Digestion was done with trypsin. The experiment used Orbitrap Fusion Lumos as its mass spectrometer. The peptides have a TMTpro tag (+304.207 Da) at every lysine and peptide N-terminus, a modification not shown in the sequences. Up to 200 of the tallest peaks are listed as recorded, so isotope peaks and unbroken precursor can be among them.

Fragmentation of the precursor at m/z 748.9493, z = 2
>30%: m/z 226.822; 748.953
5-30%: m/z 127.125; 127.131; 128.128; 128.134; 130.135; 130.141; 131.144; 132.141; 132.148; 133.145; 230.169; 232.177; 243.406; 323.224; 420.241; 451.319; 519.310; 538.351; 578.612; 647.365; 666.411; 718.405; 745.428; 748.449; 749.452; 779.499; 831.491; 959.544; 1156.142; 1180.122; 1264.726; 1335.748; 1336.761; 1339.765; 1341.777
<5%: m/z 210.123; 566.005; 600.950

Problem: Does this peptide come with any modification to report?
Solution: No reportable modification.

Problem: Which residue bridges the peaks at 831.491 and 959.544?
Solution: The residue mass of glutamine (Q) is 128.059, which matches the gap of 128.053.

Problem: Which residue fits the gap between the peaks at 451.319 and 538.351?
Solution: For a gap of 87.032, the match is serine (S), with residue mass 87.032.

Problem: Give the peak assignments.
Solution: 451.32: y1, 538.35: y2, 666.41: y3, 779.50: y4, 420.24: b1, 519.31: b2, 647.37: b3, 718.41: b4, 831.49: b5, 959.54: b6, 748.95: precursor(2+), 127.13: reporter ion, 127.13: reporter ion, 128.13: reporter ion, 128.13: reporter ion, 130.14: reporter ion, 130.14: reporter ion, 131.14: reporter ion, 132.14: reporter ion, 132.15: reporter ion, 133.15: reporter ion, 749.45: precursor(2+)+i

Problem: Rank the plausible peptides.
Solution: DVQALQSK, probability 0.99

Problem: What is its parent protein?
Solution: Uncharacterized protein (Bd3016, Q6MIX9), residues 117 to 124.

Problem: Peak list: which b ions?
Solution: b1, b2, b3, b4, b5 and b6.

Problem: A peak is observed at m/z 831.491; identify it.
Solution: The ion observed at m/z 831.491 is b5. It represents the first 5 residues (DVQAL), charge 1+.